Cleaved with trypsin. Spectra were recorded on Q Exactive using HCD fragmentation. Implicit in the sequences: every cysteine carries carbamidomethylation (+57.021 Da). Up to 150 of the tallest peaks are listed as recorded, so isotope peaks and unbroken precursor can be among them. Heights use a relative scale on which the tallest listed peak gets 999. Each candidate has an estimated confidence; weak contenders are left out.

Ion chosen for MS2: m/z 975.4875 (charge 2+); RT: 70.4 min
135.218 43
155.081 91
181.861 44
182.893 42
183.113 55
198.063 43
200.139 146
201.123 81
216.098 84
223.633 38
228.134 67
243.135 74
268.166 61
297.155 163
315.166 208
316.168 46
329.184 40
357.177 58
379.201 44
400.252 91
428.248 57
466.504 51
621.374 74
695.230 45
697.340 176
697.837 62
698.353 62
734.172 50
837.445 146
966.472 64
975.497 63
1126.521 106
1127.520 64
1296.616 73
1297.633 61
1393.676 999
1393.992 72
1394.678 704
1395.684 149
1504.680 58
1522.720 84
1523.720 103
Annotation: 621.374 -> y5, 837.445 -> y7, 1126.521 -> y9, 1296.616 -> y11, 1393.676 -> y12, 697.340 -> y12++, 1522.720 -> y13, 201.123 -> b2, 315.166 -> b3, 428.248 -> b4, 183.113 -> b2-H2O, 297.155 -> b3-H2O, 400.252 -> a4, 155.081 -> PG internal, 200.139 -> NI-CO internal, 216.098 -> TN internal, 228.134 -> NI internal, 243.135 -> IE internal, 268.166 -> PGL internal, 329.184 -> TNI internal, 357.177 -> NIE internal, 316.168 -> b3 13C, 697.837 -> y12++ 13C, 1127.520 -> y9 13C, 1394.678 -> y12 13C, 1395.684 -> y12 13C2, 1523.720 -> y13 13C
Proposed peptide: VTNIEPGLCESEFSLVR
Chance of being right: 99%
Modifications: only the fixed ones
Calculated monoisotopic mass: 1948.9564 Da
Share of listed intensity explained: 84%
Order not shown by the fragments: V1-T2, G7-L8, C9-E10, S11-E12, F13-R17